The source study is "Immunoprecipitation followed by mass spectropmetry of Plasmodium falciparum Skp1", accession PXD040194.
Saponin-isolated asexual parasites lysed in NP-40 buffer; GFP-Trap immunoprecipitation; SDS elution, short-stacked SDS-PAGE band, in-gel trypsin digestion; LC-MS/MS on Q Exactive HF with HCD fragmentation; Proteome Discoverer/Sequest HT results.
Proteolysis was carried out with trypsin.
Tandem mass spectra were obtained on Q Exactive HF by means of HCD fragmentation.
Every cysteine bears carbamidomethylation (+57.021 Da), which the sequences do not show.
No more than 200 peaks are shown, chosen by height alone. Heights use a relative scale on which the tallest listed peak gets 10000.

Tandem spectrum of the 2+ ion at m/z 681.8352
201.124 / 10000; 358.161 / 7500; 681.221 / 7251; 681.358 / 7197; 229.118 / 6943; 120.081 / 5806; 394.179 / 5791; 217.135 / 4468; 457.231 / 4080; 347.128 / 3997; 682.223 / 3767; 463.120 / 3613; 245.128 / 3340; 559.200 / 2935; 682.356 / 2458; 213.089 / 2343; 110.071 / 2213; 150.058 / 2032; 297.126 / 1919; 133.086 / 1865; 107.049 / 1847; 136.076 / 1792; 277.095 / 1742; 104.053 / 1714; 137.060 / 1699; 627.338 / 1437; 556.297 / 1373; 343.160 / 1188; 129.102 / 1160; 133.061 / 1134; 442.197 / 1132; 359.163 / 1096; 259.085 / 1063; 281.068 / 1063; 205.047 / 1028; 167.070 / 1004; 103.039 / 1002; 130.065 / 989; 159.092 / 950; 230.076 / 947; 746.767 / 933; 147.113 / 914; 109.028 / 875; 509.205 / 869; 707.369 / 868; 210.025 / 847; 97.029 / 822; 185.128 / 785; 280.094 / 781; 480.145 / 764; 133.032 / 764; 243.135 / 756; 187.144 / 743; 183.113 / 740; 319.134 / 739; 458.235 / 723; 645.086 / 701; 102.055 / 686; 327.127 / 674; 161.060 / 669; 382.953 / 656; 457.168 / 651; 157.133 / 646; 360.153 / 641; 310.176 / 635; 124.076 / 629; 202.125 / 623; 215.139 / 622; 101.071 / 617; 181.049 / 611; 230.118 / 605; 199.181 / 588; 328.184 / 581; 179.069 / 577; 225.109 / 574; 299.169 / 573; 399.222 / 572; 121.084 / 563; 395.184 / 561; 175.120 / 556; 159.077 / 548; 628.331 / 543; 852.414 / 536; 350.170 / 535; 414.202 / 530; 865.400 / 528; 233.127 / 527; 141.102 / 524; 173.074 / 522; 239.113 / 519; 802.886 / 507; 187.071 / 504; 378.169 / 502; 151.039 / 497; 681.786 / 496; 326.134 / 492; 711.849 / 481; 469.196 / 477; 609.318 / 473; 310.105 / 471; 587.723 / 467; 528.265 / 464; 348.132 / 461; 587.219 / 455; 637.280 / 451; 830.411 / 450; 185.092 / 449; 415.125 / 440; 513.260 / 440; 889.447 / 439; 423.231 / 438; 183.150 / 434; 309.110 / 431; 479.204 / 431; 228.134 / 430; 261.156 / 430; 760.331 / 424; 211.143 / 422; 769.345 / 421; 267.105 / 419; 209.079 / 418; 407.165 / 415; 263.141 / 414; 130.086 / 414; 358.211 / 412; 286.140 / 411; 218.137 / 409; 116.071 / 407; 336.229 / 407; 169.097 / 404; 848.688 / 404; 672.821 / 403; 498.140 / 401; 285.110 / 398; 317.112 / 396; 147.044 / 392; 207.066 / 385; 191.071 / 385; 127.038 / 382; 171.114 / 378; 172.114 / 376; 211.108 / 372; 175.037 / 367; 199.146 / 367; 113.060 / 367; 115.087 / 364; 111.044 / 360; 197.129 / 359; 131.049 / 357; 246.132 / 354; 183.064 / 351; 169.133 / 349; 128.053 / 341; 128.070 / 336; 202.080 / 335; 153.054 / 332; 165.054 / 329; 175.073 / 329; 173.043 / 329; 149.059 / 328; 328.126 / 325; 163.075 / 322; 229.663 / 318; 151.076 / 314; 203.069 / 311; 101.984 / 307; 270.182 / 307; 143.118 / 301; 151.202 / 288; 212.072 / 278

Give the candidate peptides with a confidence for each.
DIEVVAINDPFM
Estimated confidence: 99%
Runners-up: n/a

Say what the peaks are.
a2 = 201.124, b3 = 358.161, b2 = 229.118, immonium F = 120.081, y3 = 394.179, b4 = 457.231, y1 = 150.058, y2 = 297.126, immonium M = 104.053, b6 = 627.338, b5 = 556.297, internal IND = 343.160, b3+i = 359.163, y4 = 509.205, b4+i = 458.235, immonium E = 102.055, internal DPF = 360.153, internal EVV-H2O = 310.176, a2+i = 202.125, internal EVV = 328.184, internal AIN = 299.169, internal EVVA = 399.222, immonium F+i = 121.084, y3+i = 395.184, internal AIND = 414.202, b2-H2O = 211.108, internal VVA = 270.182

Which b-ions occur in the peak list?
b2, b3, b4, b5 and b6.

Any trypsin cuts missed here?
Missed cleavages: none.

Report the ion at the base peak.
m/z 201.124, ion a2, the first 2 residues (DI), charge 1+, minus CO.

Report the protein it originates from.
Glyceraldehyde-3-phosphate dehydrogenase (PF3D7_1462800, Q8IKK7), residues 27 to 38.